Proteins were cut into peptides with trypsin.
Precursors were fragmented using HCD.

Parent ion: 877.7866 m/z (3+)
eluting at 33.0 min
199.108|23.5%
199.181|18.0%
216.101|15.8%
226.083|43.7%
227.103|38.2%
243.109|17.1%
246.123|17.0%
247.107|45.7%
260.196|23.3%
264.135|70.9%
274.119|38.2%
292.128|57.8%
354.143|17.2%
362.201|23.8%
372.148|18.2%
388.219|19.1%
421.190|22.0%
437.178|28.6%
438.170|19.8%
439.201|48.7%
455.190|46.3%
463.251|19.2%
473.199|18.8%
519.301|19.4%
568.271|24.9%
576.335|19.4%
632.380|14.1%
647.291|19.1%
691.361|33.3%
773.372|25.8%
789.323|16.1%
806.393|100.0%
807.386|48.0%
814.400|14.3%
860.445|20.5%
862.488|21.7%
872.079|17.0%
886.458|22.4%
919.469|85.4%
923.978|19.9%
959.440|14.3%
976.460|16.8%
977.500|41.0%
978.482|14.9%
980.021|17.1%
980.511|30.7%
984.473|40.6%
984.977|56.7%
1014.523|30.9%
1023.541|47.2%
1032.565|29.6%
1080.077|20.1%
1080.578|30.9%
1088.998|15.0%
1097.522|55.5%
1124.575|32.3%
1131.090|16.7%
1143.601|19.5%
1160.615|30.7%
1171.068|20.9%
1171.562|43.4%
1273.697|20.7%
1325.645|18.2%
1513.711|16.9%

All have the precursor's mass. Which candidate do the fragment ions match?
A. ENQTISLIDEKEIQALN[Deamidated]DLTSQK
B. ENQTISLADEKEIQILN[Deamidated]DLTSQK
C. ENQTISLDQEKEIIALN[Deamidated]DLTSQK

B
Matches among the b and y ions: 12 for A, 14 for B and 11 for C.

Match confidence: 99%
Peak identities:
216.10	a_2
226.08	b_2-H2O
354.14	b_3-H2O
362.20	y_3
372.15	b_3
455.19	b_4-H2O
463.25	y_4
473.20	b_4
568.27	b_5-H2O
576.34	y_5
691.36	y_6
806.39	y_7
919.47	y_8
980.02	y_17 2+
1014.52	y_18-H2O 2+
1023.54	y_18 2+
1032.57	y_9
1080.08	y_19 2+
1080.58	y_19 2+ 13C
1143.60	y_10-NH3
1160.62	y_10
1273.70	y_11